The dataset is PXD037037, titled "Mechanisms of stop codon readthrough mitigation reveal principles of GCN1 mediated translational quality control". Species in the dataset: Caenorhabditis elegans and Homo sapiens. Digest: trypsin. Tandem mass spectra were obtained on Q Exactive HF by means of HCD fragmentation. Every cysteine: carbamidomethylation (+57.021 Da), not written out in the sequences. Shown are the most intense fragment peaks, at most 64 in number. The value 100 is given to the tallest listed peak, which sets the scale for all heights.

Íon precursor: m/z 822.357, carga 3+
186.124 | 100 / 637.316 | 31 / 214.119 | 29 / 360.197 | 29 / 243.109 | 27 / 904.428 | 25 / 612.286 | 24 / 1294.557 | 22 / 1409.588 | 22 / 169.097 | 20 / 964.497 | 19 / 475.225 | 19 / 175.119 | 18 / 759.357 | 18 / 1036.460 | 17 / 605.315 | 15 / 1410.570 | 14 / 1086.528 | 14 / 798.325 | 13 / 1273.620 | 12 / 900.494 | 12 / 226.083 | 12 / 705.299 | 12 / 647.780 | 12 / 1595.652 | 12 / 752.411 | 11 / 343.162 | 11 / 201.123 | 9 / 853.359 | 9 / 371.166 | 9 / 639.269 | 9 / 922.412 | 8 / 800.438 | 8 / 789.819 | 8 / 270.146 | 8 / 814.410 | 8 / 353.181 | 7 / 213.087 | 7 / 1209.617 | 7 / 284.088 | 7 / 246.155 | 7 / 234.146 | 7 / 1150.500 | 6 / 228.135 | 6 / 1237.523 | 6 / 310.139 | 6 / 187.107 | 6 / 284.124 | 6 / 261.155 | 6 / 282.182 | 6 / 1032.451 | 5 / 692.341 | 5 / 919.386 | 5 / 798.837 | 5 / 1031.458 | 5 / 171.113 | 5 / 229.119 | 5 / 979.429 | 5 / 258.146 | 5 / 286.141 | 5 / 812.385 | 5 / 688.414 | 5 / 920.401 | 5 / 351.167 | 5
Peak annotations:
171.113 internal GL
175.119 y1
186.124 a2
201.123 internal VE-CO
214.119 b2
228.135 internal LN
229.119 internal VE
243.109 internal NQ
246.155 y2
286.141 internal DGL
343.162 b3
360.197 y3
475.225 y4
612.286 y5
639.269 y12-NH3++
647.780 y12++
705.299 y13++
759.357 y6
789.819 y14-NH3++
798.325 y14++
853.359 b8-NH3
919.386 y16++
922.412 y7
979.429 y8
1036.460 y9
1150.500 y10
1237.523 y11
1294.557 y12
1409.588 y13
1595.652 y14
Match: NVEDGLNQWDGSNGGYFHDNAR
Reliability: 99%
Close rivals: n/a
Mods: none
Molecular formula: C104H145N33O38
Monoisotopic mass: 2464.0428 Da
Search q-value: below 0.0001
Protein match: 1,4-alpha-glucan branching enzyme (CELE_T04A8.7, Q22137)
Position in protein: 276-297
Species: Caenorhabditis elegans
Order not shown by the fragments: N1-V2, D4-L6, N7-Q8